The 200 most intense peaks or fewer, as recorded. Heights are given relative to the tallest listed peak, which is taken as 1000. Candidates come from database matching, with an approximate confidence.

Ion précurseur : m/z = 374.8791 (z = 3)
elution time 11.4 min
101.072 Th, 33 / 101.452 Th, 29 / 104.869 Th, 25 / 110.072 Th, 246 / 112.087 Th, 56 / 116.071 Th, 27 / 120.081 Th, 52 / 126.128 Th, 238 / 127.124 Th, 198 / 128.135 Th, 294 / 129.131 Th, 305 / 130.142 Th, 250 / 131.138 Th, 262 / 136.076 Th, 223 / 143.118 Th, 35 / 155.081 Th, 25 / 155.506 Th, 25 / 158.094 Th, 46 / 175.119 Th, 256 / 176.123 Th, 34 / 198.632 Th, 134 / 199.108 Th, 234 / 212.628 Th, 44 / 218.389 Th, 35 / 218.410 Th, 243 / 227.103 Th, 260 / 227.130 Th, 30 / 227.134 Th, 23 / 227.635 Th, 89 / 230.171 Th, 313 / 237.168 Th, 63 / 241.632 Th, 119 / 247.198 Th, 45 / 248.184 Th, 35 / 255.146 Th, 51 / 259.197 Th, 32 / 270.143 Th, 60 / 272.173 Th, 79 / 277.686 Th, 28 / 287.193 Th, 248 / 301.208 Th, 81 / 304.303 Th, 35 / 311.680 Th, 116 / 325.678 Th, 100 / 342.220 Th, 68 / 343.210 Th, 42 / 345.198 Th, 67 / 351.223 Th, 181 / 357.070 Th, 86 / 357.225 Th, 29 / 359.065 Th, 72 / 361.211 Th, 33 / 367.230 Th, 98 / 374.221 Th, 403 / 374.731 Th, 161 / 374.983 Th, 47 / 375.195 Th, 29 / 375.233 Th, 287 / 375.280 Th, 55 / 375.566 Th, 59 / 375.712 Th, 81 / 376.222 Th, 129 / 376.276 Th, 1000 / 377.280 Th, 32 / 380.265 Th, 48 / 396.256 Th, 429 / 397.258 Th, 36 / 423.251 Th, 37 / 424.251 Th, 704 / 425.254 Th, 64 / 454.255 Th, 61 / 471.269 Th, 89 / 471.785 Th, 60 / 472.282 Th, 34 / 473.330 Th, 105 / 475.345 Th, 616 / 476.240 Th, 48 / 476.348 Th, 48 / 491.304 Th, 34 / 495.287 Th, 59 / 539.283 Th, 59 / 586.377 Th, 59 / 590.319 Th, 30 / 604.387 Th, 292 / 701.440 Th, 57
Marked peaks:
Imm-Q 101.07
Imm-H 110.07
Imm-R-NH3 112.09
reporter ion 126.13
reporter ion 127.12
reporter ion 128.14
reporter ion 129.13
reporter ion 130.14
reporter ion 131.14
y1-NH3 158.09
y1 175.12
y1 M+1 176.12
tag ion 230.17
b2++ 241.63
y2-NH3 255.15
b3++ 270.14
y2 272.17
y3 343.21
b1 345.20
y4 471.27
b3 539.28
Proposed peptides: {"[TMT6plex]-DHGLQAPR": 0.99}
PTMs: a TMT 6/10/11-plex tag on the N-terminus | Molecular formula: C45[13C]4H80N15[15N]O14 | Mass error: +0.9 ppm | Bonds covered: 7 of 7 | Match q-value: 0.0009

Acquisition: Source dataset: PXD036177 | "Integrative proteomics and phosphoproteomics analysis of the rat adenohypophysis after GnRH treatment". The sample under study is from Rattus norvegicus. Experimental condition: material: adenohypophysis; multiplexed conditions: negative control and GnRH (gonadorelin) treated. For digestion, trypsin was used. Measured on Q Exactive HF (HCD).